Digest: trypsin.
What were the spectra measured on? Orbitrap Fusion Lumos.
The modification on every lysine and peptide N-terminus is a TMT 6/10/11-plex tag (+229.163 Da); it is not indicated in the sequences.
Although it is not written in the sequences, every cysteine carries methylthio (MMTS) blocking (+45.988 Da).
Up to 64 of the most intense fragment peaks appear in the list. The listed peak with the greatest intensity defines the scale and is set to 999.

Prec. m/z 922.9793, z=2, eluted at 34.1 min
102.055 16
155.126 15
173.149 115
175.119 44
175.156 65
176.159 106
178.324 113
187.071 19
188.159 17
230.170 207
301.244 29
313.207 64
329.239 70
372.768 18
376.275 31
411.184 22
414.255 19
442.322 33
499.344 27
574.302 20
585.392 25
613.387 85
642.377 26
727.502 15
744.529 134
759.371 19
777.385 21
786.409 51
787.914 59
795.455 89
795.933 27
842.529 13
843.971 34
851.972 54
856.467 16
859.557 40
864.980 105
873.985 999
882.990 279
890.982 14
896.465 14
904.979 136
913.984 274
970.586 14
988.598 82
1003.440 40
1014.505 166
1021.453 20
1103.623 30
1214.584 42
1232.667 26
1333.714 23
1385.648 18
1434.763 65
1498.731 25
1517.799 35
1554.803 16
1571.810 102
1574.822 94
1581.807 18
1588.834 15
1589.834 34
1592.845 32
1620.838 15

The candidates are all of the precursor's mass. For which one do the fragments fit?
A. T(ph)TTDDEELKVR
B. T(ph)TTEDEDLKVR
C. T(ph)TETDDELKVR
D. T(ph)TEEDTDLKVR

Best fit: B
A count of matched b and y ions gives 6 for A, 9 for B, 7 for C and 6 for D.

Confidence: 0.99
Assignments: y1 at 175.119 | y4 at 744.529 | y5 at 859.557 | y6 at 988.598 | y7 at 1103.623 | y8 at 1232.667 | y9 at 1333.714 | y10 at 1434.763 | b1 at 411.184 | y4-NH3 at 727.502 | y5-NH3 at 842.529 | y6-H2O at 970.586 | b2-H3PO4 at 414.255 | b5-H3PO4 at 759.371 | b7-H3PO4 at 1003.440 | b9-H2O 2+ at 777.385 | precursor-H3PO4 2+ at 873.985 | E immonium at 102.055 | cleaved tag at 230.170